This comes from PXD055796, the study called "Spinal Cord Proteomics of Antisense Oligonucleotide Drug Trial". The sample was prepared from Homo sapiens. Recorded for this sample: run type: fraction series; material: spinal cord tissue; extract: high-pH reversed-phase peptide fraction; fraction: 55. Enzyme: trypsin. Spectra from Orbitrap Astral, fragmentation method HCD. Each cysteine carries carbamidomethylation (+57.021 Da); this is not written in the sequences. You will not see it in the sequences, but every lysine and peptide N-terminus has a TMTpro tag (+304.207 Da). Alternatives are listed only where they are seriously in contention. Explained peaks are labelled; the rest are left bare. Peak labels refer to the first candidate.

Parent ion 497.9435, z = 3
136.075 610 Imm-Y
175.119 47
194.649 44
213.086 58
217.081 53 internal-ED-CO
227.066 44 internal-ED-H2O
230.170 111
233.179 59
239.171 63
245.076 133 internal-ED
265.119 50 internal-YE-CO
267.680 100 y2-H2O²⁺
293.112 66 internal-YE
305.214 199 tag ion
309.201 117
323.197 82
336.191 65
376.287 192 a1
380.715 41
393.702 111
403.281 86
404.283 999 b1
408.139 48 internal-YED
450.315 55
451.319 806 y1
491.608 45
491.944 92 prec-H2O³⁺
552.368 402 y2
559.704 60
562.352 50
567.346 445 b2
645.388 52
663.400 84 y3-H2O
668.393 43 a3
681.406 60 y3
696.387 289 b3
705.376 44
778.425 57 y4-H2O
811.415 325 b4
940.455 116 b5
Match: VYEDETK (prob. 99%)
Formula: C54[13C]14H108N10[15N]4O22
Theoretical neutral mass: 1490.8114 Da
Error: -1.8 ppm
Intensity explained: 81%
Cleavages seen: 6 of 6
Protein match: Paralemmin-1 (PALM, O75781)
Protein positions: 205-211
Taxon: Homo sapiens
Residues whose order the peaks leave open: none